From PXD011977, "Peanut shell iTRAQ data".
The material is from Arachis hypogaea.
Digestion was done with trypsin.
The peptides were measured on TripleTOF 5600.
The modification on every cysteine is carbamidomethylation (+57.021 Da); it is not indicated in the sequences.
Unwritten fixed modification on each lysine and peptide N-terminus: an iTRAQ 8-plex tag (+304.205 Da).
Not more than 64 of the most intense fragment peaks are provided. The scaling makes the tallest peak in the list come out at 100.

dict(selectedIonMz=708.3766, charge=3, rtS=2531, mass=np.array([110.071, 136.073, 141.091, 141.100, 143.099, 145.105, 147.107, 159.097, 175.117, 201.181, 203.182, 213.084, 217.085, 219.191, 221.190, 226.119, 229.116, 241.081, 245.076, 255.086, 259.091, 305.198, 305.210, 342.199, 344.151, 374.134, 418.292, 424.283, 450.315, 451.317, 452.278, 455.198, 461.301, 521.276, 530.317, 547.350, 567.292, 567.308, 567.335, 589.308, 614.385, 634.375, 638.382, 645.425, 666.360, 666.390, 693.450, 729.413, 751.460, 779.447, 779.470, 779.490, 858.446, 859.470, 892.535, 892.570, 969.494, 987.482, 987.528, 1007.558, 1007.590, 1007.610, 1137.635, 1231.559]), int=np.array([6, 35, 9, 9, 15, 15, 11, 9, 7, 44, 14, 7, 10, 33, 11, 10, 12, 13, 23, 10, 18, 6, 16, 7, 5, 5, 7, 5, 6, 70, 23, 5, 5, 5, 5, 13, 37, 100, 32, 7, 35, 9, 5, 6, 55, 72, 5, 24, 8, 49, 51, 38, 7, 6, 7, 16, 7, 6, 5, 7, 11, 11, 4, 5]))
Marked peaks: 451.317 y1, 614.385 y2, 729.413 y3, 858.446 y4, 987.482 y5, 1231.559 y7, 452.278 b1, 567.308 b2, 666.390 b3, 779.470 b4, 892.535 b5, 1007.558 b6, 969.494 y5-H2O, 424.283 a1, 638.382 a3, 751.460 a4, 342.199 internal LIN[Deamidated], 305.210 tag ion
Rank 1: FDVLIN[Deamidated]EEEDYK
P(correct): 0.95
Alternatives: none found
Calculated monoisotopic mass: 2122.0931 Da | Error: +7.0 ppm | Intensity explained: 40% | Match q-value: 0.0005 | Neutral mass: 2122.108 Da | Order taken from the database: none